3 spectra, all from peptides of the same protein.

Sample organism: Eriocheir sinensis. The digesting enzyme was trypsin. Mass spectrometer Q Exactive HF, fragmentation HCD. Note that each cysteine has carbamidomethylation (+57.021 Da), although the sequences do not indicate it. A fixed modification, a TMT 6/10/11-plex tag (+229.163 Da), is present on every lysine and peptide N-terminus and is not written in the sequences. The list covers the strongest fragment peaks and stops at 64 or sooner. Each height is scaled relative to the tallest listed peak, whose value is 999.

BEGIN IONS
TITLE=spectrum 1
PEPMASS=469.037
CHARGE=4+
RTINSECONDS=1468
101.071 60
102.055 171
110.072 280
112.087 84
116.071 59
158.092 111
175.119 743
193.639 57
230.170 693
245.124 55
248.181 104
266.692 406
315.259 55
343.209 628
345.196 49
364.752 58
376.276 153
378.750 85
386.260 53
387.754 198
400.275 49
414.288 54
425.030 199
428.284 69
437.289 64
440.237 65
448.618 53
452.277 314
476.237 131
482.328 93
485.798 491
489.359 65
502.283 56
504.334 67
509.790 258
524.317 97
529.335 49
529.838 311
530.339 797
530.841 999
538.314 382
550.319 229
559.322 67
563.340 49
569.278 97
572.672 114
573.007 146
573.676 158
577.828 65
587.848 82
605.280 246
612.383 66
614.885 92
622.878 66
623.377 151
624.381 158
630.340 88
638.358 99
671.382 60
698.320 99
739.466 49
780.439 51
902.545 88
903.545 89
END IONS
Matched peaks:
175.12,y1
230.17,tag ion
485.80,b7²⁺
266.69,y2²⁺
452.28,y5²⁺
509.79,y6²⁺
550.32,b8²⁺
387.75,y4²⁺
102.06,immonium E
158.09,y1-NH3
638.36,y9²⁺
482.33,b2-NH3
903.55,y5
378.75,b5²⁺
112.09,immonium R-NH3
428.28,b6²⁺
559.32,y7²⁺
671.38,b10²⁺
193.64,b1²⁺
739.47,b5-NH3
Putative peptide: RLVSAVN[Deamidated]EIEKR 99%

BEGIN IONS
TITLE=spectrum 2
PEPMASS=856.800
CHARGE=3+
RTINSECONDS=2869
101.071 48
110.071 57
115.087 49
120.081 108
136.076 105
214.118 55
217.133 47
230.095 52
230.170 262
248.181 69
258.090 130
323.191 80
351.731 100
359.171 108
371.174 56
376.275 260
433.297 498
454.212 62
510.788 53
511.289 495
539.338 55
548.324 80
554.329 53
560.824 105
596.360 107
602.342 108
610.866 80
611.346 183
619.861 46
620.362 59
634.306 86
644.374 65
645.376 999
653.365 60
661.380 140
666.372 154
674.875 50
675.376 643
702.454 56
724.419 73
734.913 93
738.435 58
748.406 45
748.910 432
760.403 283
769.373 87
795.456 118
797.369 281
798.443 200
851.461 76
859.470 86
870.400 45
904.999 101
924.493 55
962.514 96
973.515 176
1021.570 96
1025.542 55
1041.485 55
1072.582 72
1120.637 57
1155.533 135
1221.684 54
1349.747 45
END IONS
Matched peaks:
645.38,y4
675.38,b8²⁺
433.30,y2
511.29,b5²⁺
748.91,b9²⁺
760.40,y5
230.17,tag ion
376.28,y1
798.44,b10²⁺
611.35,b7²⁺
973.52,y7
666.37,b8-H2O²⁺
120.08,immonium F
602.34,b7-H2O²⁺
560.82,b6²⁺
905.00,b12²⁺
351.73,b2²⁺
1021.57,b5
962.51,b13²⁺
859.47,y6
548.32,y3
323.19,y4²⁺
1072.58,y8
1120.64,b6
702.45,b2
214.12,int VN
1221.68,b7
101.07,immonium Q
1349.75,b8
Putative peptide: KDFGDVTQFVNVDPDGK 99%

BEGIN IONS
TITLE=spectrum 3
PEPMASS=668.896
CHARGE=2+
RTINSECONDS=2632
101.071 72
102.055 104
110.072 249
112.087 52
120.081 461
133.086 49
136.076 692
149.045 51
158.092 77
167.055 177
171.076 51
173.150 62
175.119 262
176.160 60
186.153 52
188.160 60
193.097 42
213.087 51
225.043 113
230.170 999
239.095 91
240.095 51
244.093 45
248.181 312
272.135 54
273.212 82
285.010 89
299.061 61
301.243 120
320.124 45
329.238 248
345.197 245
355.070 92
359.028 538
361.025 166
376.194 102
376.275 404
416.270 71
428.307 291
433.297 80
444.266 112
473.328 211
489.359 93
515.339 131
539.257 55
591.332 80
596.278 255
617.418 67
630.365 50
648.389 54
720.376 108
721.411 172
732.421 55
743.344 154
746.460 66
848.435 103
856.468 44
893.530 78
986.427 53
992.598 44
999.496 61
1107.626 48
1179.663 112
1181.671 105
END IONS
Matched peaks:
230.17,tag ion
120.08,immonium F
376.28,y1
345.20,b1
444.27,b2
720.38,b4
102.06,immonium E
848.44,b5
489.36,y2
591.33,b3
893.53,y5
101.07,immonium Q
416.27,a2
617.42,y3
746.46,y4
992.60,y6
Putative peptide: DVFEQLK 99%

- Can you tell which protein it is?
  Arginine kinase (Q9NH48).

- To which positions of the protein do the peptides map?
  DVFEQLK (34-40), KDFGDVTQFVNVDPDGK (102-118), RLVSAVNEIEKR (245-256).

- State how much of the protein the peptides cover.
  10% of the sequence (36 out of 357 residues).